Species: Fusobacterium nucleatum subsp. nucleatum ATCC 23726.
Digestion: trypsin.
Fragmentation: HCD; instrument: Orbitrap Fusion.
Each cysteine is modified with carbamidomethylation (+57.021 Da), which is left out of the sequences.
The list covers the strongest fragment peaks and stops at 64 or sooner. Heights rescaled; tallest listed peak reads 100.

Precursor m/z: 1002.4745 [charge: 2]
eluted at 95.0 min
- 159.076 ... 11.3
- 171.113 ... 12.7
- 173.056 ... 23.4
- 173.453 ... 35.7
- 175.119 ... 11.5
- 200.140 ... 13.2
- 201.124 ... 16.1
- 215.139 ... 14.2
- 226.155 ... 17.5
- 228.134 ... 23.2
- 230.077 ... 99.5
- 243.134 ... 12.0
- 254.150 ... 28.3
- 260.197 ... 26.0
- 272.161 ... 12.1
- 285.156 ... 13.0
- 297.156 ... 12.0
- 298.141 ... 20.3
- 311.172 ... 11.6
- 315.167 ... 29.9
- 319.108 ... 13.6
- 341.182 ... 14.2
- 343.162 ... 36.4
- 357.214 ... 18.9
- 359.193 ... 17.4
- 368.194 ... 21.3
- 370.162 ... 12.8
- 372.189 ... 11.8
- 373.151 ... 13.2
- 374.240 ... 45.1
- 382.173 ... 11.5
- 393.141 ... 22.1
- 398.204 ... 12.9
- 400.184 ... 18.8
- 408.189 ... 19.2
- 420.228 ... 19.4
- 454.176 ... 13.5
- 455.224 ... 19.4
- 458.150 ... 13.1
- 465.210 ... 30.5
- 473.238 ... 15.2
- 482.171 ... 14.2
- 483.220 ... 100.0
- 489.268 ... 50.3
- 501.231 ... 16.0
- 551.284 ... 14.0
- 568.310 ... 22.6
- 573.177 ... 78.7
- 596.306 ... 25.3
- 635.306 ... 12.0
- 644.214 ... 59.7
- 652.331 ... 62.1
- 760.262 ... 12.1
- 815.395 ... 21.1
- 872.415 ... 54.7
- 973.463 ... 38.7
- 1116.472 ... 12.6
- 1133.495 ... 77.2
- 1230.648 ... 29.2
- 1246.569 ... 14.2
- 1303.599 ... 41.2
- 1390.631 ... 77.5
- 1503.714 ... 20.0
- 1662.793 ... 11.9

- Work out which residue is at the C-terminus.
  Lysine (K)

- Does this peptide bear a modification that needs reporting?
  Yes, the peptide bears deamidation on N1.

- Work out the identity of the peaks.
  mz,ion
260.20,y2+ +LK
374.24,y3+ +N
489.27,y4+ +D
652.33,y5+ +Y
815.40,y6+ +Y
872.42,y7+ +G
973.46,y8+ +T
1133.50,y9+ +C
1246.57,y10+ +I
1303.60,y11+ +G
1390.63,y12+ +S
1503.71,y13+ +I
173.06,b2+ +N(+0.98)G
230.08,b3+ +G
343.16,b4+ +L
400.18,b5+ +G
501.23,b6+ +T
357.21,y3-NH3+
635.31,y5-NH3+
1116.47,y9-NH3+
382.17,b5-H2O+
483.22,b6-H2O+
596.31,b7-H2O+
315.17,a4+
372.19,a5+
473.24,a6+
159.08,int. GT
171.11,int. GL
200.14,int. NL-CO
201.12,int. IS
215.14,int. TI
228.13,int. NL
254.15,int. LGT-H2O
272.16,int. LGT
285.16,int. GGLG
319.11,int. CTG
359.19,int. GTIS
393.14,int. YDN
482.17,int. CTGY

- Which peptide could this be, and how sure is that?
  N(+0.98)GGLGTISGICTGYYDNLK [99%]

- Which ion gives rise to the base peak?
  What appears at m/z 483.220 is b6-H2O+, namely the first 6 residues (NGGLGT), charge 1+ after loss of water.

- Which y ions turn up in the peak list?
  y2, y3, y4, y5, y6, y7, y8, y9, y10, y11, y12 and y13.

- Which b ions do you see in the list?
  b2, b3, b4, b5 and b6.